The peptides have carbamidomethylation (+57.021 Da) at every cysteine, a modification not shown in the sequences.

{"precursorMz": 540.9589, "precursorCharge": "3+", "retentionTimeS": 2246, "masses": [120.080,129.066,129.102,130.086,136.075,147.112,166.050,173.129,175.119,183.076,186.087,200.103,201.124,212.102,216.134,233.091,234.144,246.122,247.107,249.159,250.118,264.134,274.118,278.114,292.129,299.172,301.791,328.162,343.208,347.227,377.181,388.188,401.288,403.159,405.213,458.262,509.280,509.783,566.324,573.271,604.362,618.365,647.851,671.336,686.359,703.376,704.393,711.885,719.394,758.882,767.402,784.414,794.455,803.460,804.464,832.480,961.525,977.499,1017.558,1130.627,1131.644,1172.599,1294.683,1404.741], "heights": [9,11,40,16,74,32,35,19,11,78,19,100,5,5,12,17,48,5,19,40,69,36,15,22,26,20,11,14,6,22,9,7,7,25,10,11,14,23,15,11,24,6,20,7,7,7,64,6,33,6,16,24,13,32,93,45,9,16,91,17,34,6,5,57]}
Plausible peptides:
1. AQQYIGQLDKELSK (0.99)
Formula: C71H117N19O24 | Calculated monoisotopic mass: 1619.8519 Da | Matched intensity: 54% | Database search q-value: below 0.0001 | Taxon: Sordaria macrospora | Precursor neutral mass: 1619.855 Da | Order not shown by the fragments: A1-Q2, G6-Q7, K10-E11
Annotated peaks:
129.102: y1-H2O
130.086: y1-NH3
136.075: imm. Y
147.112: y1
173.129: LS-CO internal
183.076: b2-NH3
186.087: GQ internal
200.103: b2
201.124: LS internal
216.134: y2-H2O
234.144: y2
264.134: QY-CO internal
292.129: QY internal
299.172: IGQ internal
328.162: b3
347.227: y3
405.213: QYI internal
458.262: y4-H2O
509.280: y9²⁺
604.362: y5
719.394: y6
832.480: y7
1017.558: y9
1130.627: y10
1404.741: y12-NH3
Likely interfering peptide: NYVSTDIIR [z=2] - y1 175.119, b2 278.114, b3 377.181, y3 401.288, y6 704.393, y7 803.460

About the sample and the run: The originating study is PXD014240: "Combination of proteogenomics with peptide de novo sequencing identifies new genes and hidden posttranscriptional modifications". This sample is of Sordaria macrospora origin. enzyme=trypsin.